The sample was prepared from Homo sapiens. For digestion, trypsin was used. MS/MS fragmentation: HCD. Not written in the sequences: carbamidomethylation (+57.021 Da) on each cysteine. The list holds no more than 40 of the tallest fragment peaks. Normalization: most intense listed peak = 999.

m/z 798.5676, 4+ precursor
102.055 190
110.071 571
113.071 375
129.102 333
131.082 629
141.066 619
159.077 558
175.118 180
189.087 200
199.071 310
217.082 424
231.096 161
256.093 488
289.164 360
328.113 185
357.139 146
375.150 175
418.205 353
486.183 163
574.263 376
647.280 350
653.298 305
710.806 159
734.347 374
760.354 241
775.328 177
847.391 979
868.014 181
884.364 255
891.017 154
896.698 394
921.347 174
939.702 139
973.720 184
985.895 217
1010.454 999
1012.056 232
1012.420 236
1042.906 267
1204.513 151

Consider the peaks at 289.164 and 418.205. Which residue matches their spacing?
Taking the difference yields 129.041, in agreement with glutamate (E), residue mass 129.043.

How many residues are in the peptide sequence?
The peptide is 29 residues long.

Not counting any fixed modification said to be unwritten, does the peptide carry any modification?
The answer is no.

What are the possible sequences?
1) GTDTESSGEDKDSDSMEDTGHYSINDENR: 0.99

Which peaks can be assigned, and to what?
[(102.055, "immonium E"), (110.071, "immonium H"), (131.082, "a2"), (141.066, "b2-18"), (159.077, "b2"), (175.118, "y1"), (189.087, "int(TD-28)"), (199.071, "int(TD-18)"), (217.082, "int(TD)"), (231.096, "int(TE)"), (256.093, "b3-18"), (289.164, "y2"), (357.139, "b4-18"), (375.150, "b4"), (418.205, "y3"), (486.183, "b5-18"), (574.263, "y9^2"), (647.280, "y5"), (653.298, "y11^2"), (710.806, "y12^2"), (760.354, "y6"), (775.328, "y13^2"), (847.391, "y7"), (884.364, "y15^2"), (896.698, "y24^3"), (939.702, "y25^3"), (1010.454, "y8"), (1042.906, "y18^2"), (1204.513, "y10")]

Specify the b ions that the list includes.
b2 and b4.

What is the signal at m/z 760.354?
Assignment for m/z 760.354: y6, i.e. the last 6 residues (INDENR), charge 1+.

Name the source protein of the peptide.
DDB1- and CUL4-associated factor 8 (DCAF8, Q5TAQ9), residues 66 to 94.

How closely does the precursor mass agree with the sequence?
The theoretical value, m/z 798.5670, yields a relative error of +0.8 ppm.